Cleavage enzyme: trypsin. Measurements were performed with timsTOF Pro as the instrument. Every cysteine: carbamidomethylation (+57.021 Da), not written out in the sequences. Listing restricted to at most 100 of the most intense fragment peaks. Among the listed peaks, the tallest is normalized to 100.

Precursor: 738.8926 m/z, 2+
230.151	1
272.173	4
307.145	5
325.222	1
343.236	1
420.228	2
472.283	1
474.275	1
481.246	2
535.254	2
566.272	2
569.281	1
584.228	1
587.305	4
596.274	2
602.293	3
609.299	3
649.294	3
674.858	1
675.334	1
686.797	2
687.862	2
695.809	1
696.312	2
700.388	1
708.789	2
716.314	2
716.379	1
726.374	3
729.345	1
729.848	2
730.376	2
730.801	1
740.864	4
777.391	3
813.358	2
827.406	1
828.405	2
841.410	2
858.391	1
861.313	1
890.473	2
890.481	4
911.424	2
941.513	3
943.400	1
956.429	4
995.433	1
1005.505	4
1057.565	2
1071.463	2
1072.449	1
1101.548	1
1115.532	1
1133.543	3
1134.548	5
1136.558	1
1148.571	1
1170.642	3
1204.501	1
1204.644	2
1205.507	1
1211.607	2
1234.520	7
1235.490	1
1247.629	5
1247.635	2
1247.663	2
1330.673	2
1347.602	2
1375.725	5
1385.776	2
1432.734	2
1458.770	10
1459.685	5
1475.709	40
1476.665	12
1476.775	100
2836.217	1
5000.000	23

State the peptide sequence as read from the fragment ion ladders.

The precursor appears at m/z 738.8926 with charge 2+; its neutral mass is 1475.771 Da.

Series: y; read from: C-terminus; start: water plus a proton (19.018):
y2 307.145: +288.127 = possibly C(+57.02) + K (order not shown)
y3 420.228: +113.083 = L/I
y4 535.254: +115.026 = D
y5 649.294: +114.040 = N
y6 777.391: +128.097 = K
y7 890.473: +113.082 = L/I
y8 1005.505: +115.032 = D
y9 1134.548: +129.043 = E
y10 1247.629: +113.081 = L/I
y11 1375.725: +128.096 = K
The gap from the last y ion to the whole peptide (MH+) is 101.05, which corresponds to T

Starting from a proton (1.007), the b series reads from the N-terminus:
b2 230.151: +229.144 = possibly K + T (order not shown)
b3 343.236: +113.085 = L/I
b4 472.283: +129.047 = E
b5 587.305: +115.022 = D
b6 700.388: +113.083 = L/I
b ion 1057.565: +357.177 = residues not identified by this step
b ion 1170.642: +113.077 = L/I
b ion 1330.673: +160.031 = C(+57.02)
What is left from the last b ion to MH+ less water: 128.09 = K

The peptide comes out as TKLEDLKNDICK, calculated mass 1475.765 Da. The masses do not tell L from I, so that choice is not read from the ladders.

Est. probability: 99%
Annotation: b2 at 230.151, y2 at 307.145, b3-H2O at 325.222, b3 at 343.236, y3 at 420.228, b4 at 472.283, y4 at 535.254, b5 at 587.305, y5 at 649.294, b6 at 700.388, precursor-NH3²⁺ at 730.376, y6 at 777.391, y7 at 890.473, y8 at 1005.505, b9 at 1057.565, y9 at 1134.548, b10 at 1170.642, y10 at 1247.629, b11 at 1330.673, y11 at 1375.725, precursor at 1476.775